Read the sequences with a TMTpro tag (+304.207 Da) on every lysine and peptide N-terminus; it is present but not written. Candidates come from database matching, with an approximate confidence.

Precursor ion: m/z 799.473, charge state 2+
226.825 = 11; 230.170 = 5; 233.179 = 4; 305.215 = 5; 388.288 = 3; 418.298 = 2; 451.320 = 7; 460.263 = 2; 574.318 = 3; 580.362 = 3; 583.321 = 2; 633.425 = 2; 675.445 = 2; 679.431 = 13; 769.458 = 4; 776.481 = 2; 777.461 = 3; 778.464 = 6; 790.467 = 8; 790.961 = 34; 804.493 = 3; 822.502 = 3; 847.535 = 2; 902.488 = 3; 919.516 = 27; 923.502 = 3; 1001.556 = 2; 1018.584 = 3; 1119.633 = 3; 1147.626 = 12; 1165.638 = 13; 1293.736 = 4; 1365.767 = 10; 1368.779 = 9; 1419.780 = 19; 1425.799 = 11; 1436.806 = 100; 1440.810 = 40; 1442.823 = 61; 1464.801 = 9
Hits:
* LTREDVEK (confidence 50%)
* ITREDVEK (confidence 50%)
Measured neutral mass: 1596.931 Da
Matched peaks, taking the likeliest candidate:
mz,ion
451.320,y1
580.362,y2
679.431,y3
923.502,y5
418.298,b1
675.445,b3
804.493,b4
919.516,b5
460.263,b5++
1018.584,b6
1147.626,b7
574.318,b7++
902.488,b5-NH3
1001.556,b6-NH3
1119.633,a7
790.467,p-H2O++
790.961,p-NH3++
305.215,cleaved tag

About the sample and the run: Proteins were digested with trypsin. Mass spectrometer: Orbitrap Fusion Lumos.